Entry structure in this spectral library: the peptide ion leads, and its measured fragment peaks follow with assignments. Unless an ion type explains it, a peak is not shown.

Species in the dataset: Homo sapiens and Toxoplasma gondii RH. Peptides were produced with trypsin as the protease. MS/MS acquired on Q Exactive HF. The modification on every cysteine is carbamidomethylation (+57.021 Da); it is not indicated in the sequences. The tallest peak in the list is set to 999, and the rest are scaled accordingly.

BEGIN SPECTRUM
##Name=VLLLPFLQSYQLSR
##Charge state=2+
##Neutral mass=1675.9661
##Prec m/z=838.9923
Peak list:
213.160 <44>(b2) 326.245 <39>(b3) 619.829 <13>(y10^2+) 753.389 <40>(y6) 881.450 <69>(y7) 994.540 <69>(y8) 1141.601 <63>(y9) 1220.635 <41>(y10-H2O) 1238.656 <999>(y10) 1351.737 <60>(y11)
1464.825 <50>(y12)
END SPECTRUM
ID confidence: firm

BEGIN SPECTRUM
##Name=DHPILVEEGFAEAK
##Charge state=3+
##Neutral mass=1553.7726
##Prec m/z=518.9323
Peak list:
110.072 <112>(H immonium) 120.081 <331>(F immonium) 129.103 <258>(y1-H2O) 130.087 <154>(y1-NH3) 147.113 <264>(y1) 201.124 <167>(y2-NH3) 218.151 <104>(y2) 253.094 <252>(b2) 350.150 <290>(b3) 418.229 <209>(y4)
435.238 <287>(a4) 463.234 <578>(b4) 576.314 <999>(b5) 622.324 <732>(y6) 675.381 <337>(b6) 751.362 <295>(y7)
END SPECTRUM
ID confidence: firm